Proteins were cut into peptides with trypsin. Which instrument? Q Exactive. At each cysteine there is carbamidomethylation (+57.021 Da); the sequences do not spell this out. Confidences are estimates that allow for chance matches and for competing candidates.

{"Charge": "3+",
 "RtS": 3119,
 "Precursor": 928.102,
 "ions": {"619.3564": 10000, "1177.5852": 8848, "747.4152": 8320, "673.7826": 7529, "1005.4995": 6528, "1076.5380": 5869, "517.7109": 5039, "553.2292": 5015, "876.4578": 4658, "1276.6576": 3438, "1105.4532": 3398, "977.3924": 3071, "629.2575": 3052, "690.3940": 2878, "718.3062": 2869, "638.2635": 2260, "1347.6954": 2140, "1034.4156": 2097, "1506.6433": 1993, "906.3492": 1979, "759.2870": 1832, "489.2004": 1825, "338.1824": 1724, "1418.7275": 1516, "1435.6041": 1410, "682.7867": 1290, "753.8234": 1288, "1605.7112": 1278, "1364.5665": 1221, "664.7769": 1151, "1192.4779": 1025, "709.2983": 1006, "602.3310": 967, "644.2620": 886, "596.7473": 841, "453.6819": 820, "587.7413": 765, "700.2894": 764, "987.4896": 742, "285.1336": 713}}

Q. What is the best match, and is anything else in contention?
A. HFCAGADFAGASTAAAVTAEEGAPALYR [secure]

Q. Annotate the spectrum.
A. y5 619.3564, y11 1177.5852, y7 747.4152, b14-18^2 673.7826, y9 1005.4995, y10 1076.5380, b10^2 517.7109, b11^2 553.2292, y8 876.4578, y12 1276.6576, b11 1105.4532, b9 977.3924, y6 690.3940, b15^2 718.3062, b13-18^2 638.2635, y13 1347.6954, b10 1034.4156, b16 1506.6433, b8 906.3492, b7 759.2870, b9^2 489.2004, y2 338.1824, y14 1418.7275, b15 1435.6041, b14^2 682.7867, b16^2 753.8234, b17 1605.7112, b14 1364.5665, b12 1192.4779, b15-18^2 709.2983, y5-17 602.3310, b6 644.2620, b12^2 596.7473, b8^2 453.6819, b12-18^2 587.7413, y9-18 987.4896, b2 285.1336

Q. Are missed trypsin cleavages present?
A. No, none.

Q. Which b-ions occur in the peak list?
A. b2, b6, b7, b8, b9, b10, b11, b12, b14, b15, b16 and b17.